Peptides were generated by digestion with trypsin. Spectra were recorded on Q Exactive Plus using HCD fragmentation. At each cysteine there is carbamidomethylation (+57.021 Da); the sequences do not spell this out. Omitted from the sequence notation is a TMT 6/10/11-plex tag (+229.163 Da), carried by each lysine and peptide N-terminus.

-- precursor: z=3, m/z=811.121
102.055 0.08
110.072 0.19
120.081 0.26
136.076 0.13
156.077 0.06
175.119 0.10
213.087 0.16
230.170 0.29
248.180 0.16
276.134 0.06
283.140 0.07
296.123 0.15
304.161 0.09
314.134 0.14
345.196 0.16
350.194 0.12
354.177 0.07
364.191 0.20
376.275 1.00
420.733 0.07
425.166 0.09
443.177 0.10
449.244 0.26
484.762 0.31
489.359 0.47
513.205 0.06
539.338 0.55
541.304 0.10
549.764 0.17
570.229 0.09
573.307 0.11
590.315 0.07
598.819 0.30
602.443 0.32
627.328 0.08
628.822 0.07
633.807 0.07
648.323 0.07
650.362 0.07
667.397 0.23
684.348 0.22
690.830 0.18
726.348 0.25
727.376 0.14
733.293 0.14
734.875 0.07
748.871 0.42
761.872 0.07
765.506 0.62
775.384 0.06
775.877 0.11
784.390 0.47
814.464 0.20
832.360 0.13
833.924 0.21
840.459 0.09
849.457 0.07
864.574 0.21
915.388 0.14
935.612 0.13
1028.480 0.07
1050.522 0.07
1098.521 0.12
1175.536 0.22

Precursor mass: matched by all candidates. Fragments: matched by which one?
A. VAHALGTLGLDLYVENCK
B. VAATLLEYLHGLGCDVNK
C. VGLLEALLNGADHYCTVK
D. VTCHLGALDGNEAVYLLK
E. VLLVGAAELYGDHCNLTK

Option D.

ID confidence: 0.99
Assignments: 376.275 = y1 +K, 489.359 = y2 +L, 602.443 = y3 +L, 765.506 = y4 +Y, 864.574 = y5 +V, 935.612 = y6 +A, 590.315 = b3 +VTC, 727.376 = b4 +H, 364.191 = b4++, 840.459 = b5 +L, 420.733 = b5++, 449.244 = b6++ +G, 484.762 = b7++ +A, 541.304 = b8++ +L, 598.819 = b9++ +D, 627.328 = b10++ +G, 684.348 = b11++ +N, 748.871 = b12++ +E, 784.390 = b13++ +A, 833.924 = b14++ +V, 775.384 = b13-H2O++, 775.877 = b13-NH3++, 102.055 = E immonium, 110.072 = H immonium, 136.076 = Y immonium, 230.170 = whole tag